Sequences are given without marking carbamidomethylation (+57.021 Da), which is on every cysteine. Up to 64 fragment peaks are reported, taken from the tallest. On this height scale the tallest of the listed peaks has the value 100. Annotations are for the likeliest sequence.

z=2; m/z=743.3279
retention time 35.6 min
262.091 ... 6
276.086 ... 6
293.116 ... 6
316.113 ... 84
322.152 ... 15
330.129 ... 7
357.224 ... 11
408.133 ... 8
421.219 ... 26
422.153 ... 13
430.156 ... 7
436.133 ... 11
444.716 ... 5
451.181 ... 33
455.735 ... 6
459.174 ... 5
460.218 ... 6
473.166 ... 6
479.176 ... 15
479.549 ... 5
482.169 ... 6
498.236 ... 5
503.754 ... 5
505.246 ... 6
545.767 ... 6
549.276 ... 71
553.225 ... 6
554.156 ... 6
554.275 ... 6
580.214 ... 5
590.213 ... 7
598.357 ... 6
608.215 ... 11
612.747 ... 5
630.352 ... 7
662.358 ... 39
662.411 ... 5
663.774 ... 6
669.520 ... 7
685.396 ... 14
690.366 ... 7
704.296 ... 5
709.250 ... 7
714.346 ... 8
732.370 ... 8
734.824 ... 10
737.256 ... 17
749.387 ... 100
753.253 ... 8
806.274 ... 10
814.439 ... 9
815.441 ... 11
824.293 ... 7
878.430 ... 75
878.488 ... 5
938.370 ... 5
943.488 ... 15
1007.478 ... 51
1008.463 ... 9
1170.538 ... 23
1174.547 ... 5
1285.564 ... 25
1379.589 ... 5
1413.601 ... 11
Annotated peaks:
- y2, 322.152
- y3, 421.219
- y4, 549.276
- y5, 662.358
- y6, 749.387
- y7, 878.430
- y8, 1007.478
- y9, 1170.538
- y10, 1285.564
- b3, 316.113
- b4, 479.176
- b5, 608.215
- b6, 737.256
- b7, 824.293
- y3-CH4SO, 357.224
- y6-CH4SO, 685.396
- y6-NH3, 732.370
- y7-CH4SO, 814.439
- b5-H2O, 590.213
- b7-H2O, 806.274
- a4, 451.181
- internal-YEE, 422.153
Suggested sequence: AEDYEESLQVM[Oxidation]R [firm]
Molecular formula: C61H96N16O25S
Calculated mass: 1484.6453 Da
Precursor error: -2.7 ppm
Explained intensity: 70%
Cleavages seen: 9 of 11
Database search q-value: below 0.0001
Protein: Kinesin-like protein (KIF23, A5D7N6)
Protein's organism: Bos taurus
Precursor neutral mass: 1484.641 Da
Residues the ladder does not order: A1-E2, M11-R12

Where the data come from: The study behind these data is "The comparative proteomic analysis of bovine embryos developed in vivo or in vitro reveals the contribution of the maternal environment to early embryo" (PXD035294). Sample origin: Bos taurus. The sample: material: pool of 4 embryos; time: 4-6 cell stage. The digesting enzyme was trypsin. The instrument in this experiment was timsTOF.